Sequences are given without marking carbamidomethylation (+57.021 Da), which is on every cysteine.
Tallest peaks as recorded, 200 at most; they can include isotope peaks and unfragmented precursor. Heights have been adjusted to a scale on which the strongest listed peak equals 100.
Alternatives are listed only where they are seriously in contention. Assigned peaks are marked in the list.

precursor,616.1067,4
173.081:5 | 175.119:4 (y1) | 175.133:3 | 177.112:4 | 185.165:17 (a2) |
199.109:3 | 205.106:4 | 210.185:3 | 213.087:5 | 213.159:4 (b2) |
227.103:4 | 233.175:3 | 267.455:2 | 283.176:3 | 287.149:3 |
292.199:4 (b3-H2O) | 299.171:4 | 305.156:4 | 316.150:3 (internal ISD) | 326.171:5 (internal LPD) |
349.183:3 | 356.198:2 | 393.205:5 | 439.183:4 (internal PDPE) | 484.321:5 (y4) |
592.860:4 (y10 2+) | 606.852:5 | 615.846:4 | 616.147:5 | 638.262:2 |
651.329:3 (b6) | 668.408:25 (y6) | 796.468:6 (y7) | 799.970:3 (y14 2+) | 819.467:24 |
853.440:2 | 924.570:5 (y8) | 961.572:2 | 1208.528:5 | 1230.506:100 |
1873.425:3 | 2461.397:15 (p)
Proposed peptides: {"VLPDPEVISDLVFLKQPSPLVR": "fairly high"}
PTMs: none | Calculated monoisotopic mass: 2460.3992 Da | Intensity explained: 33% | Bond coverage: 9 of 21 | Protein: Neogenin (NEO1, Q92859) | Precursor neutral mass: 2460.398 Da

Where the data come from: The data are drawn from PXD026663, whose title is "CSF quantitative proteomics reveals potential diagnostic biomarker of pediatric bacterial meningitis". Taxonomy: Homo sapiens. Sample details: material: cerebrospinal fluid. Enzyme used for proteolysis: trypsin. Acquisition instrument: Q Exactive. Fragments with a clear isotope pattern were recalculated as singly charged ions.